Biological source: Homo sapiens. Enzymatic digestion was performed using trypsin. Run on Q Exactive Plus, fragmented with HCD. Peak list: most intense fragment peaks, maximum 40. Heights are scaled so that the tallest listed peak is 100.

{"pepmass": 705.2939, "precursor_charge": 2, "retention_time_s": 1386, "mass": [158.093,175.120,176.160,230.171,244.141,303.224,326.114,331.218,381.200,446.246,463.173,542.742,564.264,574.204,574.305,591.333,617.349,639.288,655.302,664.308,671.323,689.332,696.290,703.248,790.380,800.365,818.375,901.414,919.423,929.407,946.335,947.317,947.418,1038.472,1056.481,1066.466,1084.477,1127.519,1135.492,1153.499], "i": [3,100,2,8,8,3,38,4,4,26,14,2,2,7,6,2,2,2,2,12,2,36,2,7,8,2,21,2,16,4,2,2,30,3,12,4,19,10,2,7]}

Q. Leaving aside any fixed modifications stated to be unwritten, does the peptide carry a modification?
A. Yes. On the peptide: a TMT 6/10/11-plex tag on the N-terminus and trioxidation on C8.

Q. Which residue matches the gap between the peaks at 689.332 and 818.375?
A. Delta = 129.043; match: glutamate (E) (residue mass 129.043).

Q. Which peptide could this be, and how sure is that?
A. (tmt)-TDQDEEHC(triox)R - very likely

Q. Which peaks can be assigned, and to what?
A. 158.093: y1-NH3, 175.120: y1, 230.171: tag ion, 303.224: a1, 326.114: y2, 331.218: b1, 446.246: b2, 463.173: y3, 542.742: b7(2+), 574.204: y4-H2O, 574.305: b3, 671.323: b4-H2O, 689.332: b4, 696.290: p-H2O(2+), 703.248: y5-H2O, 790.380: a5, 800.365: b5-H2O, 818.375: b5, 919.423: a6, 929.407: b6-H2O, 946.335: y7-H2O, 947.317: y7-NH3, 947.418: b6, 1056.481: a7, 1066.466: b7-H2O, 1084.477: b7

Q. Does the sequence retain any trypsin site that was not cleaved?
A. Missed sites: 0.

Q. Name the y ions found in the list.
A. y1, y2 and y3.

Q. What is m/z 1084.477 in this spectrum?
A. The peak at m/z 1084.477 comes from b7, that is, the first 7 residues (TDQDEEH), charge 1+.

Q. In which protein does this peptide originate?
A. Proteasomal ubiquitin receptor ADRM1 (ADRM1, Q16186), residues 114 to 122.